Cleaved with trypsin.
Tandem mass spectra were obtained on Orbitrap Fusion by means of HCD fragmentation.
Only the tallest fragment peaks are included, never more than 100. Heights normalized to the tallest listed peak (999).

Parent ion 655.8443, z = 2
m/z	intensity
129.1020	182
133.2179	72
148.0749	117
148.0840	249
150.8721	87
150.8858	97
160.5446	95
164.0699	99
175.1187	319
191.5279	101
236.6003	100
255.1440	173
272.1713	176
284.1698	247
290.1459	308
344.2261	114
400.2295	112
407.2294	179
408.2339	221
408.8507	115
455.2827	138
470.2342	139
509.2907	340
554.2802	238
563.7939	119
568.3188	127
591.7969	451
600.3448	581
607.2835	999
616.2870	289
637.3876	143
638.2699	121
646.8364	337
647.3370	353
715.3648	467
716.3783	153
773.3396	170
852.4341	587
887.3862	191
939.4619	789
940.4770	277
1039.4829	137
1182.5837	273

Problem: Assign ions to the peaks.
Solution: y1 at 175.1187 | b3-H2O at 255.1440 | y2 at 272.1713 | b6-NH3^2+ at 290.1459 | y3 at 400.2295 | y8^2+ at 470.2342 | y10-H2O^2+ at 554.2802 | y11^2+ at 591.7969 | y5 at 600.3448 | precursor-H2O^2+ at 646.8364 | precursor-H2O^2+ 13C at 647.3370 | y6 at 715.3648 | y7 at 852.4341 | y8 at 939.4619 | y11 at 1182.5837

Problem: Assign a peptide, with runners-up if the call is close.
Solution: {"KGSVSHDTVQPR": "99%"}